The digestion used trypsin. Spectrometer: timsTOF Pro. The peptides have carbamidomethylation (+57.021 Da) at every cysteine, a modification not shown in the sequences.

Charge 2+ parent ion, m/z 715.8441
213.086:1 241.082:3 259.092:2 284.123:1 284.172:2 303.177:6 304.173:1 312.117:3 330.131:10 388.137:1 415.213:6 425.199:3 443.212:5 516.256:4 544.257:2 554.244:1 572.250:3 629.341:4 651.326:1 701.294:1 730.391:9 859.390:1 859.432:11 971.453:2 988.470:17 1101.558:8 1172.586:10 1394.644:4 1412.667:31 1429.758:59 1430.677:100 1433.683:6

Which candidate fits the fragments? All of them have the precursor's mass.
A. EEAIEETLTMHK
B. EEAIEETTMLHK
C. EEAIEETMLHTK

A, EEAIEETLTMHK.

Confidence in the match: 0.99
Annotation:
b2-H2O	241.082
b2	259.092
y2	284.172
b3-H2O	312.117
b3	330.131
y3	415.213
b4-H2O	425.199
b4	443.212
y4	516.256
a5	544.257
b5-H2O	554.244
b5	572.250
y5	629.341
y11^2	651.326
b6	701.294
y6	730.391
y7	859.432
y8-NH3	971.453
y8	988.470
y9	1101.558
y10	1172.586
prec	1430.677